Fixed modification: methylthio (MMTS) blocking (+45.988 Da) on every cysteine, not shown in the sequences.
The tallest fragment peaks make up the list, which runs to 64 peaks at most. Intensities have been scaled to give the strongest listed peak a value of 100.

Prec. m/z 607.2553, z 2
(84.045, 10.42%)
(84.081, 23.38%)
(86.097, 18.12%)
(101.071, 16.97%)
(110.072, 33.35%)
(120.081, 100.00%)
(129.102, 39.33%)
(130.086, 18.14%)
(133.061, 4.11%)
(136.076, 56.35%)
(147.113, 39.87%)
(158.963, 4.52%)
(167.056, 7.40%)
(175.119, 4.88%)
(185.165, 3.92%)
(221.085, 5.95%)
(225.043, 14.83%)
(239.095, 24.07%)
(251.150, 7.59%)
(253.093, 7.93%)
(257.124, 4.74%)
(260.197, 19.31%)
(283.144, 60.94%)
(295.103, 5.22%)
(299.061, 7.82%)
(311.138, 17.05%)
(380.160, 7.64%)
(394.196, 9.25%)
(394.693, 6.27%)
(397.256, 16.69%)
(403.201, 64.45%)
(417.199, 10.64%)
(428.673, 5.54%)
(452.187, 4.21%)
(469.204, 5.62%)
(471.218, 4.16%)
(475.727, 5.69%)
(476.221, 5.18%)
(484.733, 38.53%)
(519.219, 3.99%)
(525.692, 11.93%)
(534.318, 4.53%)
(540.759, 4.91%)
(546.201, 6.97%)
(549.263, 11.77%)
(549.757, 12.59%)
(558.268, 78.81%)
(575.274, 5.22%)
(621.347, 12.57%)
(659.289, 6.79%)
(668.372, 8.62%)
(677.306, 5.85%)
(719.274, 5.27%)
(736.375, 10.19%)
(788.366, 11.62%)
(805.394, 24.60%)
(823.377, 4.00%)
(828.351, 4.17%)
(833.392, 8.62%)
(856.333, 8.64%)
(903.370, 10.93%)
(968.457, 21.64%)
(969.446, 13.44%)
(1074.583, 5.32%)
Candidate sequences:
1. FYS[Phospho]DSHHLK (99%)
Error: -0.4 ppm
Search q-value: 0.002
From protein: PHD finger protein 3 (PHF3, Q92576)
Residues: 1923-1931
Organism: Homo sapiens
Precursor neutral mass: 1212.496 Da
Stretches of unproven order: F1-Y2
Labelled peaks: {"imm(F)": 120.08, "p-98(2+)": 558.27, "y7-98(2+)": 403.20, "a2": 283.14, "imm(Y)": 136.08, "y1": 147.11, "y1-18": 129.10, "y8-98(2+)": 484.73, "imm(H)": 110.07, "y7-98": 805.39, "imm(K-17)": 84.08, "y8-98": 968.46, "y2": 260.20, "y1-17": 130.09, "imm(L/I)": 86.10, "b2": 311.14, "y3": 397.26, "y5": 621.35, "y7": 903.37, "y6": 736.38, "b7-98": 856.33, "b3-98": 380.16, "int HL": 251.15, "b7-98(2+)": 428.67, "b6-98": 719.27, "y4": 534.32, "y7(2+)": 452.19}

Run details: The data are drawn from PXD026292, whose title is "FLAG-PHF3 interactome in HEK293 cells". Taxonomy: Homo sapiens. Recorded for this sample: strain: HEK293T; material: cells (anti-FLAG immunoprecipitate); time: 48 h after transfection. enzyme=trypsin. The spectra come from Q Exactive, and fragmentation was by HCD.